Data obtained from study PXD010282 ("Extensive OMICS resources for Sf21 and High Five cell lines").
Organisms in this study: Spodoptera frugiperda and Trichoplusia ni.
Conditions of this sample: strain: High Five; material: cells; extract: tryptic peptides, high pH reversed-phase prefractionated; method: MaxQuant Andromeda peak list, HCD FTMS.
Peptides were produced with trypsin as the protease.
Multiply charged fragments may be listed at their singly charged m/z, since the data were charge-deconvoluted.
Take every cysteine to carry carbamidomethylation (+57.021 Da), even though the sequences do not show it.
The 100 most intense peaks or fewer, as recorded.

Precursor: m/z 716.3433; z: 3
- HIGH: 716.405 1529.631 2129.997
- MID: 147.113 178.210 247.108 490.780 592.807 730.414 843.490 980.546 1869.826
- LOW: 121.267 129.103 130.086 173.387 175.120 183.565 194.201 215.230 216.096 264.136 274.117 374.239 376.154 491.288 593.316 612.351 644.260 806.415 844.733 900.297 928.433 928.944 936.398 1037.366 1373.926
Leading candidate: QYEDEHDHLHLEVQNIK
ID confidence: high
Close rivals: none found
Modifications: none; Chemical formula: C93H139N27O32; Calculated monoisotopic mass: 2146.0079 Da; Intensity explained: 38%; Bond coverage: 7 of 16; Source protein: Laminin subunit gamma-1 (LOC113499965, A0A7E5W6Z5); Position in protein: 1593-1609; Organism: Trichoplusia ni; Measured neutral mass: 2146.008 Da; Residues whose order the peaks leave open: Q1-Y2, E3-D4, E5-L9, E12-Q14, N15-I16
Peak annotations: 147.113 (y1) | 374.239 (y3) | 730.414 (y6) | 843.490 (y7) | 980.546 (y8) | 490.780 (y8++) | 806.415 (y13++) | 928.433 (y15++) | 129.103 (y1-H2O) | 130.086 (y1-NH3) | 274.117 (b2-H2O) | 900.297 (b7-NH3) | 1037.366 (b8-NH3) | 644.260 (b10-NH3++) | 1529.631 (b12-NH3) | 1869.826 (b15-H2O) | 264.136 (a2)